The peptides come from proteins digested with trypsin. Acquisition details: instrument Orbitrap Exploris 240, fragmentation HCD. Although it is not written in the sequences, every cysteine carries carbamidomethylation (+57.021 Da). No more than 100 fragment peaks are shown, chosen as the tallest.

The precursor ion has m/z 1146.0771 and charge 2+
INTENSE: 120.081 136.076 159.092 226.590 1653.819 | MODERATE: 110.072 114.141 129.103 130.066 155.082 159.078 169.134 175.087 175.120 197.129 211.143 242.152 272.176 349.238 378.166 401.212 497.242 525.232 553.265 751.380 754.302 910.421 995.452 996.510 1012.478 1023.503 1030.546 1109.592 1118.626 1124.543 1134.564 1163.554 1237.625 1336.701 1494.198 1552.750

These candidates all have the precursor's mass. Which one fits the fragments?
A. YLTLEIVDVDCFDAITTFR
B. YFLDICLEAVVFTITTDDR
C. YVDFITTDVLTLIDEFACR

YVDFITTDVLTLIDEFACR, candidate C. Matched b and y ions: 1 for A, 2 for B and 11 for C.

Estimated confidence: 99%
Explained peaks: 175.120 y1+ | 553.265 y4+ | 910.421 y7+ | 1023.503 y8+ | 1124.543 y9+ | 1237.625 y10+ | 1336.701 y11+ | 1552.750 y13+ | 1653.819 y14+ | 378.166 b3+ | 525.232 b4+ | 497.242 a4+ | 120.081 immonium F | 136.076 immonium Y